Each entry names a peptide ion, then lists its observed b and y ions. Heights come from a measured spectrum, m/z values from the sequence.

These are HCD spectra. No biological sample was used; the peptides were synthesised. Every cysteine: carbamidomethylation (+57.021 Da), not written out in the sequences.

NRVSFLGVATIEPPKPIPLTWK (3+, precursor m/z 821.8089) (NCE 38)
<pre>
* 147.113 ; intensité 61 (y1)
* 333.192 ; intensité 35 (y2)
* 387.716 ; intensité 20 (b7^2+)
* 434.240 ; intensité 34 (y3)
* 437.251 ; intensité 16 (b8^2+)
* 472.769 ; intensité 14 (b9^2+)
* 588.861 ; intensité 24 (y10^2+)
* 604.320 ; intensité 16 (b5)
* 644.377 ; intensité 95 (y5)
* 717.404 ; intensité 20 (b6)
* 774.426 ; intensité 100 (b7)
* 845.501 ; intensité 35 (y15^2+)
* 854.513 ; intensité 78 (y7)
* 873.494 ; intensité 42 (b8)
* 944.531 ; intensité 33 (b9)
* 1045.579 ; intensité 46 (b10)
* 1079.661 ; intensité 24 (y9)
* 1158.663 ; intensité 24 (b11)
* 1176.714 ; intensité 57 (y10)
* 1287.706 ; intensité 86 (b12)
</pre>

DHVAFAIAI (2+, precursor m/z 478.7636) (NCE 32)
<pre>
* 132.102 ; intensité 58 (y1)
* 203.139 ; intensité 38 (y2)
* 253.093 ; intensité 31 (b2)
* 352.162 ; intensité 35 (b3)
* 423.199 ; intensité 31 (b4)
* 570.267 ; intensité 37 (b5)
* 641.304 ; intensité 100 (b6)
* 754.388 ; intensité 28 (b7)
* 825.425 ; intensité 5 (b8)
</pre>

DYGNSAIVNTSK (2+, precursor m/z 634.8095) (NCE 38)
<pre>
* 147.113 ; intensité 60 (y1)
* 234.145 ; intensité 45 (y2)
* 279.098 ; intensité 53 (b2)
* 335.193 ; intensité 39 (y3)
* 336.119 ; intensité 15 (b3)
* 449.235 ; intensité 93 (y4)
* 548.304 ; intensité 100 (y5)
* 661.388 ; intensité 41 (y6)
* 732.425 ; intensité 33 (y7)
* 819.457 ; intensité 28 (y8)
* 990.521 ; intensité 29 (y10)
</pre>